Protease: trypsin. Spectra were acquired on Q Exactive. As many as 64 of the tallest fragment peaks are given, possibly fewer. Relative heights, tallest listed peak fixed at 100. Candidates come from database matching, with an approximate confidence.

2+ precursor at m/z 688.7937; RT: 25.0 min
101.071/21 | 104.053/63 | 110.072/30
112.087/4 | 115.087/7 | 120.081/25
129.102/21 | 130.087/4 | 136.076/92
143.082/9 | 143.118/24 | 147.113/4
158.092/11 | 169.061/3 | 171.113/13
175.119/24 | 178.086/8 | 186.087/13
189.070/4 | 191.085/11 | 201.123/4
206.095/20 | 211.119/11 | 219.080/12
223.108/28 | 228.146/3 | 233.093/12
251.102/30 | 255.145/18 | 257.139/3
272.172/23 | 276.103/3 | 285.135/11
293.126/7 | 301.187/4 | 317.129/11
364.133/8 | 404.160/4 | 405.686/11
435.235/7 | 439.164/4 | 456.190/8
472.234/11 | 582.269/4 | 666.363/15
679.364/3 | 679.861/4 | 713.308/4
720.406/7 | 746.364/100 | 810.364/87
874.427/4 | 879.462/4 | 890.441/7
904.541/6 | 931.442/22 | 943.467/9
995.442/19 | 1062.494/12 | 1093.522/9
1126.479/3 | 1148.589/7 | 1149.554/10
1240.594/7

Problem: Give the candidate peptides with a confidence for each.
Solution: YSMGQPMM(ox)YPR [fairly confident, 90%]; or YSMGQPM(ox)MYPR [doubtful, 10%]
The site of the modification is ambiguous.

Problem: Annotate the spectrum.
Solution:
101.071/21 [imm. Q] | 104.053/63 [imm. M] | 110.072/30 [unassigned]
112.087/4 [imm. R-NH3] | 115.087/7 [unassigned] | 120.081/25 [unassigned]
129.102/21 [unassigned] | 130.087/4 [unassigned] | 136.076/92 [imm. Y]
143.082/9 [unassigned] | 143.118/24 [unassigned] | 147.113/4 [unassigned]
158.092/11 [y1-NH3] | 169.061/3 [unassigned] | 171.113/13 [unassigned]
175.119/24 [y1] | 178.086/8 [unassigned] | 186.087/13 [GQ internal]
189.070/4 [MG internal] | 191.085/11 [SM-CO internal] | 201.123/4 [unassigned]
206.095/20 [unassigned] | 211.119/11 [unassigned] | 219.080/12 [SM internal]
223.108/28 [a2] | 228.146/3 [unassigned] | 233.093/12 [b2-H2O]
251.102/30 [b2] | 255.145/18 [y2-NH3] | 257.139/3 [unassigned]
272.172/23 [y2] | 276.103/3 [SMG internal] | 285.135/11 [unassigned]
293.126/7 [unassigned] | 301.187/4 [unassigned] | 317.129/11 [MGQ internal]
364.133/8 [b3-H2O] | 404.160/4 [SMGQ internal] | 405.686/11 [y6++]
435.235/7 [y3] | 439.164/4 [b4] | 456.190/8 [unassigned]
472.234/11 [unassigned] | 582.269/4 [y4] | 666.363/15 [unassigned]
679.364/3 [unassigned] | 679.861/4 [unassigned] | 713.308/4 [y5]
720.406/7 [unassigned] | 746.364/100 [y6-CH4SO] | 810.364/87 [y6]
874.427/4 [y7-CH4SO] | 879.462/4 [unassigned] | 890.441/7 [unassigned]
904.541/6 [unassigned] | 931.442/22 [y8-CH4SO] | 943.467/9 [unassigned]
995.442/19 [y8] | 1062.494/12 [unassigned] | 1093.522/9 [unassigned]
1126.479/3 [y9] | 1148.589/7 [unassigned] | 1149.554/10 [unassigned]
1240.594/7 [unassigned]